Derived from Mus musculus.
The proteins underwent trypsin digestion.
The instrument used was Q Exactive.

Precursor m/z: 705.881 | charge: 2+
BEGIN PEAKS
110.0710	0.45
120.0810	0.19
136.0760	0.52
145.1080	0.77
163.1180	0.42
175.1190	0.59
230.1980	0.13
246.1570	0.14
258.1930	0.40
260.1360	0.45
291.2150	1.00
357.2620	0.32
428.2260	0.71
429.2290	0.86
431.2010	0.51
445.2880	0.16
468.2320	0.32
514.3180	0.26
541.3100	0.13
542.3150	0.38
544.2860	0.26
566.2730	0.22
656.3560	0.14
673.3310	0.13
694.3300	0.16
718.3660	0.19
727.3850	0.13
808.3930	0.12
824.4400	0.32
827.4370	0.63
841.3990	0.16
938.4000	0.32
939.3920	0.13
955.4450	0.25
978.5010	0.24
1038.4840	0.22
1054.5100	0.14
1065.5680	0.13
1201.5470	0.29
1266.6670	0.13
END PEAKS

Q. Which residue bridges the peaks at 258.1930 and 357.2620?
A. Spacing 99.0690 -> valine (V), residue mass 99.0684.

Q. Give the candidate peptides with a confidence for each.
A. (+144.10)-LVVNFQC(+57.02)DK(+144.10) (90%)

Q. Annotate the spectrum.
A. Imm-F at 120.0810, intact tag at 145.1080, a(1)+ at 230.1980, b(1)+ at 258.1930, y(1)+ at 291.2150, b(2)+ at 357.2620, y(3)+ at 566.2730, y(4)+ at 694.3300, y(5)+ at 841.3990, y(6)+ at 955.4450, y(7)+ at 1054.5100

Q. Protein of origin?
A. Protein-glutamine gamma-glutamyltransferase 2 (Tgm2, P21981), residues 663 to 671.